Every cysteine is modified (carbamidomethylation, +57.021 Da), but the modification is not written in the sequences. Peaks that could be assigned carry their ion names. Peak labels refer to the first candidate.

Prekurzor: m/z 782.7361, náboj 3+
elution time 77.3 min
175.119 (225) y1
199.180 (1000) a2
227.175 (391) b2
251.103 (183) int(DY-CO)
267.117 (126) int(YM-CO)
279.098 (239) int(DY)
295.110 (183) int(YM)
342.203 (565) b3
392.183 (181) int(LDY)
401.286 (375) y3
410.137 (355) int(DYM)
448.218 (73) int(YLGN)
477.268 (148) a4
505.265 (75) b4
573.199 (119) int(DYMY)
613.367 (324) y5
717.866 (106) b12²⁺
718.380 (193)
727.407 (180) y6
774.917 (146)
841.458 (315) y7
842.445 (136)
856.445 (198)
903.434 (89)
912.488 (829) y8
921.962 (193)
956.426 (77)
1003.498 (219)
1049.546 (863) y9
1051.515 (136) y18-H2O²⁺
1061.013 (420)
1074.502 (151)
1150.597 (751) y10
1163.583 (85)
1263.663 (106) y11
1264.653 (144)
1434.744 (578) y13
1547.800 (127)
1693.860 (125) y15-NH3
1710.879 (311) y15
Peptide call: ILDYMYLGNLTHANNPDLLR
Probability correct: 0.99
Other candidates: none
Modified residues: none; Formula: C105H164N28O31S; Calculated mass: 2345.1838 Da; Precursor mass error: +1.1 ppm; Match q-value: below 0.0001; Protein match: Protein-tyrosine-phosphatase (SMACR_08874, A0A8S8ZGP9); Organism: Sordaria macrospora; Observed mass: 2345.186 Da; Order taken from the database: Y6-L7, G8-N9, P16-D17

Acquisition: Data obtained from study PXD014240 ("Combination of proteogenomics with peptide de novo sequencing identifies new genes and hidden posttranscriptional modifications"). This sample is of Sordaria macrospora origin. Experimental condition: strain: R19027 (wild type); genotype: wild type; genome: PRJNA391581; material: mycelium; time: 7 days; medium: BMM liquid medium; method: trypsin digestion, pH 8. Cleaved with trypsin.